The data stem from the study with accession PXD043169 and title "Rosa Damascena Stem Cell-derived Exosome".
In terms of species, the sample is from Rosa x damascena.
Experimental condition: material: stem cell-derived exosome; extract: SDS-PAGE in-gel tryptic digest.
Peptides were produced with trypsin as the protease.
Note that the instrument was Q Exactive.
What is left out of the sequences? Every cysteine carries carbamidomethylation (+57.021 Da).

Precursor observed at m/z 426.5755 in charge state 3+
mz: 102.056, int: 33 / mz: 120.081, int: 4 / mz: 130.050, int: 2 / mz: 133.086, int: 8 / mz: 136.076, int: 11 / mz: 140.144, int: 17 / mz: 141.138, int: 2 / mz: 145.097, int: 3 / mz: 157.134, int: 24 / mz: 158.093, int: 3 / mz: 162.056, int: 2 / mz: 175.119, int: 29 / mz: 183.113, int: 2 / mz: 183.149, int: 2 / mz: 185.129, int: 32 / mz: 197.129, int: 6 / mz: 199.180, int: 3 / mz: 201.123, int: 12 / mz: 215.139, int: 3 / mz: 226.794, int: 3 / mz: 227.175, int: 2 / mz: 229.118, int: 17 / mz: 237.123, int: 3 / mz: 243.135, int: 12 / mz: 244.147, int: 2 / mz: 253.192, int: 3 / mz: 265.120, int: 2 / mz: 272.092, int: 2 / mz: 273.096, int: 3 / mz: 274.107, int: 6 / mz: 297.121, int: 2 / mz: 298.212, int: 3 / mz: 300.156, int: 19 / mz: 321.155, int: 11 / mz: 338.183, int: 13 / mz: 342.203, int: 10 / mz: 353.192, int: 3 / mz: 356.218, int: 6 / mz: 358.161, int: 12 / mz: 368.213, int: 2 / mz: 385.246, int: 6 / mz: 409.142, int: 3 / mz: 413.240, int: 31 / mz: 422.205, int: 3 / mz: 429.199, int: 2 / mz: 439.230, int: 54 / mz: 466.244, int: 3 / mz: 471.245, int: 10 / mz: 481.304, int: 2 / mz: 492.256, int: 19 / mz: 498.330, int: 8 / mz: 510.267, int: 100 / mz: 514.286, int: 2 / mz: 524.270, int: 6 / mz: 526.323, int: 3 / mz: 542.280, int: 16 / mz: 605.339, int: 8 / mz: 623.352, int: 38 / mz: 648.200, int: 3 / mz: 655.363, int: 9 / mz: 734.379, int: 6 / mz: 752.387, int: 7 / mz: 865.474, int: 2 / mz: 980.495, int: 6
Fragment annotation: 175.12: y(1) | 338.18: y(2) | 439.23: y(3) | 510.27: y(4) | 623.35: y(5) | 752.39: y(6) | 865.47: y(7) | 980.50: y(8) | 185.13: b(2) | 298.21: b(3) | 413.24: b(4) | 526.32: b(5) | 655.36: b(6) | 158.09: y(1)-NH3 | 321.16: y(2)-NH3 | 422.21: y(3)-NH3 | 492.26: y(4)-H2O | 605.34: y(5)-H2O | 734.38: y(6)-H2O | 157.13: a(2) | 385.25: a(4) | 498.33: a(5) | 201.12: int. LD-CO | 215.14: int. LE-CO | 229.12: int. LD | 237.12: int. TY-CO | 243.14: int. LE | 265.12: int. TY | 300.16: int. ALD | 342.20: int. LDL | 356.22: int. LEI | 358.16: int. DLE | 471.25: int. LDLE | 102.06: imm. E | 136.08: imm. Y
Candidate: LALDLEIATYR [moderate, 65%] / LALDIEIATYR [very low, 35%]
These differ only by I and L, which have the same mass.